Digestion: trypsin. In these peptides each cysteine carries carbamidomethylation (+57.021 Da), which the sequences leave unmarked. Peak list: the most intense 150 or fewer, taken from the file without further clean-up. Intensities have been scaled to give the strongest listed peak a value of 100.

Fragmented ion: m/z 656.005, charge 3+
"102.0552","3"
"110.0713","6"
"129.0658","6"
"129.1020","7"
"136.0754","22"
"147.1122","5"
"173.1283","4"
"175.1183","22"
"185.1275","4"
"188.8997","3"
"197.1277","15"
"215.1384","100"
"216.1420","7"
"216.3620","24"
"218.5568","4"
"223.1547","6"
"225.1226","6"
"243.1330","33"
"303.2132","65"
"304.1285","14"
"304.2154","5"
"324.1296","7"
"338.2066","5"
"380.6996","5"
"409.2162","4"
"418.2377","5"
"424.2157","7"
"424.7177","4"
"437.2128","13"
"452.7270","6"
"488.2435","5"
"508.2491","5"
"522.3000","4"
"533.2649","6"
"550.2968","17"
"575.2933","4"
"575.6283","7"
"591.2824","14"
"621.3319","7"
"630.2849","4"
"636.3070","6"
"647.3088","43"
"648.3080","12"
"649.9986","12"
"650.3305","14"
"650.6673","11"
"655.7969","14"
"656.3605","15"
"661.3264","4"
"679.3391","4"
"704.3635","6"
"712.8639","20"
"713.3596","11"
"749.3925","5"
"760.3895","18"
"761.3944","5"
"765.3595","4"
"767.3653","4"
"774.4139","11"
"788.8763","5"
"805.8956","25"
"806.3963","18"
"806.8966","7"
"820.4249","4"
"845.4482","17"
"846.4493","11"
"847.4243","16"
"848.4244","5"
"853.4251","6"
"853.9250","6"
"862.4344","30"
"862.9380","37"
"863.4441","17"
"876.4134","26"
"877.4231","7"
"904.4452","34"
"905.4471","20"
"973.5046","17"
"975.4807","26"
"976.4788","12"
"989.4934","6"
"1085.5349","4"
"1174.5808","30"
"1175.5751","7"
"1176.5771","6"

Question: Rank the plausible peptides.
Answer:
- ELLGEHIAQAGSLNDDKR, 99%

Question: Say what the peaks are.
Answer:
102.06  a1
110.07  Imm-H
129.07  internal-AG
175.12  y1
185.13  internal-IA
215.14  a2
216.14  a2 13C
225.12  b2-H2O
243.13  b2
303.21  y2
304.22  y2 13C
324.13  internal-GEH
338.21  b3-H2O
380.70  y6++
418.24  y3
424.22  y7++
424.72  y7++ 13C
437.21  internal-LGEH
452.73  y8++
488.24  y9++
533.26  y4
575.29  y16+++
575.63  y16+++ 13C
630.28  y5-NH3
647.31  y5
648.31  y5 13C
650.00  p-H2O+++
650.33  p-H2O+++ 13C
650.67  p-H2O+++ 13C2
661.33  b6-H2O
679.34  b6
712.86  y13++
713.36  y13++ 13C
760.39  y6
761.39  y6 13C
774.41  b7-H2O
805.90  y15++
806.40  y15++ 13C
806.90  y15++ 13C2
845.45  b8-H2O
846.45  b8-H2O 13C
847.42  y7
848.42  y7 13C
853.43  y16-H2O++
853.93  y16-H2O++ 13C
862.43  y16++
862.94  y16++ 13C
863.44  y16++ 13C2
904.45  y8
905.45  y8 13C
973.50  b9-H2O
975.48  y9
976.48  y9 13C
1085.53  y10-H2O
1174.58  y11
1175.58  y11 13C
1176.58  y11 13C2